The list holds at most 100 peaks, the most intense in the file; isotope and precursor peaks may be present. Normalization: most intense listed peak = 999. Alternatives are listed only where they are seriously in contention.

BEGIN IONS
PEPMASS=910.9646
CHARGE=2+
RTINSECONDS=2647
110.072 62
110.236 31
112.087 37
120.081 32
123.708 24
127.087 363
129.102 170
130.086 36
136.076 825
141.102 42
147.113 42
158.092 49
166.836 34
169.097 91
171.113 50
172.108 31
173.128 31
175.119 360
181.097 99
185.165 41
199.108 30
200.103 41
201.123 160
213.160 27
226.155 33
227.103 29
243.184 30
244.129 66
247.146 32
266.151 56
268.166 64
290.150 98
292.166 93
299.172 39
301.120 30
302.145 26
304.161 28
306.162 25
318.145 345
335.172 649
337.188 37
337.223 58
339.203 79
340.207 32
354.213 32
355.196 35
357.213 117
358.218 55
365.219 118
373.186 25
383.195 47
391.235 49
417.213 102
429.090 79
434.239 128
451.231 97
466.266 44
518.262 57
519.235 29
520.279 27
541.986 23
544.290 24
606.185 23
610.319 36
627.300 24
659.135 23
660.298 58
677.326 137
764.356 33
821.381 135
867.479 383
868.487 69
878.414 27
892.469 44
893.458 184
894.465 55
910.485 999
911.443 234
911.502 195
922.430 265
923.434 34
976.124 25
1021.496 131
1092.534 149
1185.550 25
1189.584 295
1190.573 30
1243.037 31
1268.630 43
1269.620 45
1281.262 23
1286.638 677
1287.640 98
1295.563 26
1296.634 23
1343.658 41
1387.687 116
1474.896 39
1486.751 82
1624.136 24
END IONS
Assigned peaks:
y1 +R 175.119
y2 +E 304.161
y3 +F 451.231
y5 +PE 677.326
y6 +S 764.356
y7 +G 821.381
y8 +T 922.430
y9 +V 1021.496
y10 +A 1092.534
y11 +P 1189.584
y12 +P 1286.638
y13 +T 1387.687
y14 +V 1486.751
b2 +(+43.01)-YK 335.172
b3 +V 434.239
y1-NH3 158.092
y5-NH3 660.298
y12-H2O 1268.630
y12-NH3 1269.620
b2-NH3 318.145
b3-NH3 417.213
b4-NH3 518.262
b10-H2O 2+ 520.279
int PA-CO 141.102
int PA 169.097
int AV 171.113
int VT-CO 173.128
int TP-H2O 181.097
int TP 199.108
int VT 201.123
int PE 227.103
int PPA 266.151
int PAV 268.166
int PPAV 365.219
int PPAVT 466.266
immonium R-NH3 112.087
immonium F 120.081
immonium Y 136.076
y8 iso1 923.434
y12 iso1 1287.640
Peptide: (+43.01)-YKVTPPAVTGSPEFER - 99%
Measured neutral mass: 1819.915 Da
Order taken from the database: Y1-K2, P12-E13

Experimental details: Sampled organism(s): Homo sapiens. Sample conditions: clinical group: histologically normal; time: adult; material: monocytes; extract: SDS-PAGE gel protein fractionation; method: gel fractionation, LTQ Orbitrap Velos; fraction: 03. The proteins were cleaved with trypsin. The method of fragmentation was HCD.